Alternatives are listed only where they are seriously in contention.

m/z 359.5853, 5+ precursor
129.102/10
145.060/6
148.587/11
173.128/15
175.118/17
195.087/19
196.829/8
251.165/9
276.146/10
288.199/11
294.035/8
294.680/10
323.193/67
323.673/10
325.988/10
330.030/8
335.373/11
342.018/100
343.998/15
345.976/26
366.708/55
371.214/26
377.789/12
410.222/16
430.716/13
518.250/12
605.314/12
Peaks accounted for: 175.118 [y1 +R]; 251.165 [y4++ +IGR]; 294.680 [y5++ +S]; 323.193 [y6++ +G]; 366.708 [y7++ +S]; 410.222 [y8++ +S]; 195.087 [b2 +HG]; 518.250 [b5 +VSH]; 323.673 [b6++ +K]; 430.716 [b8++ +VD]; 371.214 [y3-NH3]; 276.146 [b3-H2O]; 145.060 [internal SG]
Peptide: HGVSHKVDDSSGSIGRR (confidence 99%)
Modified residues: none | Chemical formula: C72H120N28O26 | Monoisotopic mass: 1792.8929 Da | Share of listed intensity explained: 51% | Protein: Glycine--tRNA ligase (GARS1, P41250) | Location: 641-657 | Protein's organism: Homo sapiens | Observed mass: 1792.890 Da

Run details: Sample origin: Homo sapiens. The study asks whether phenylalanine impairs insulin signalling by modifying the insulin receptor. FLAG-tagged insulin receptor was expressed in HepG2 cells grown without or with methyl-phenylalanine, immunoprecipitated and analysed by LC-MS/MS to detect phenylalanylation of lysine 1057/1079 of the receptor beta chain. Recorded for this sample: strain: HepG2; material: cells; genotype: ectopic expression of FLAG-tagged insulin receptor; extract: anti-FLAG immunoprecipitate of insulin receptor, on-bead trypsin digest. The peptides come from proteins digested with trypsin. How were the spectra acquired? On Orbitrap Fusion Lumos, using HCD.